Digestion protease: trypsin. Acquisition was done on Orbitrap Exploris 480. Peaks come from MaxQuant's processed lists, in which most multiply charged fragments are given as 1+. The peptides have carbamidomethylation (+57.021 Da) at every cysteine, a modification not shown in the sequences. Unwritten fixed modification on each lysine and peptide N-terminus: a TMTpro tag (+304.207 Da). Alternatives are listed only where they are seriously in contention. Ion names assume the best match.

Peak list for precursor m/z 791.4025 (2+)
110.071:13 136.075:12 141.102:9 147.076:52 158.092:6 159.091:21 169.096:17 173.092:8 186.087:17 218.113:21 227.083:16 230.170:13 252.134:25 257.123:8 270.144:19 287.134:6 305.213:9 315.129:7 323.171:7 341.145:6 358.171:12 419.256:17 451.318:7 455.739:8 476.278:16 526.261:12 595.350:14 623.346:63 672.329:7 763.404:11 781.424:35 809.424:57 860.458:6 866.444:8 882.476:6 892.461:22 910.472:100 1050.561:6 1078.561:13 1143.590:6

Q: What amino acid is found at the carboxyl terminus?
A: Glutamine, symbol Q.

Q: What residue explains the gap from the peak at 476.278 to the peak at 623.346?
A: The distance between the peaks is 147.068, which fits the residue mass of phenylalanine (F), 147.068.

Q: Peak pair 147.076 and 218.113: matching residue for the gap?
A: The residue mass of alanine (A) is 71.037, which matches the gap of 71.037.

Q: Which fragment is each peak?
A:
147.076: y1
218.113: y2
672.329: y7
419.256: b1
476.278: b2
623.346: b3
809.424: b4
910.472: b5
1078.561: b7
315.129: y3-NH3
892.461: b5-H2O
595.350: a3
781.424: a4
882.476: a5
1050.561: a7
141.102: internal PA-CO
158.092: internal AN-CO
169.096: internal PA
173.092: internal AT
186.087: internal AN
252.134: internal TPA-H2O
257.123: internal ANA
270.144: internal TPA
287.134: internal TAN
358.171: internal ATAN
526.261: internal PATANA
159.091: Imm-W
305.213: whole tag

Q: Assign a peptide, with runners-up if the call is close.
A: NGFWTPATANAQ
ID confidence: almost certain, 99%